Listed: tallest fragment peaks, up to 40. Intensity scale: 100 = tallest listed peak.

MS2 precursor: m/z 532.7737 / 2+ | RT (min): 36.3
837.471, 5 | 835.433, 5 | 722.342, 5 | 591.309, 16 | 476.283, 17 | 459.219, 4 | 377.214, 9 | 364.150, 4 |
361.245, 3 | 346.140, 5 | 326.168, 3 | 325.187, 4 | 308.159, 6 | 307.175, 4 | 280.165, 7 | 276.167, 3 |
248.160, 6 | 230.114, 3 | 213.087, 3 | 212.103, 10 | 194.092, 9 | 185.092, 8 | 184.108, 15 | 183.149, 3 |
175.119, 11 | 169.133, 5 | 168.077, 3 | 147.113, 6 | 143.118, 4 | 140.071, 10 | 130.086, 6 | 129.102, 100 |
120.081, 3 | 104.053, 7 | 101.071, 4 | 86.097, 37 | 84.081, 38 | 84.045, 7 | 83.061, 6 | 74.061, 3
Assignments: [(175.119, "y1 +R"), (276.167, "y2 +T"), (377.214, "y3 +T"), (476.283, "y4 +V"), (591.309, "y5 +D"), (835.433, "y7 +LM"), (230.114, "b2 +QT"), (212.103, "b2-H2O"), (213.087, "b2-NH3"), (325.187, "b3-H2O"), (326.168, "b3-NH3"), (101.071, "a1"), (74.061, "immonium T"), (84.045, "immonium Q-NH3"), (86.097, "immonium L/I"), (104.053, "immonium M")]
Interpretation: QTLMDVTTR (firm, 99%)
Mods: none
Formula: C43H77N13O16S
Calculated monoisotopic mass: 1063.5332 Da
Precursor error: -0.3 ppm
Explained intensity: 35%
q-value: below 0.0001
Neutral mass: 1063.533 Da
Order taken from the database: Q1-T2, L3-M4

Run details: The analysed material came from Priestia megaterium NBRC 15308 = ATCC 14581. Sample details: strain: NBRC 15308 (ATCC 14581). The protease used was trypsin. The instrument in this experiment was Q Exactive.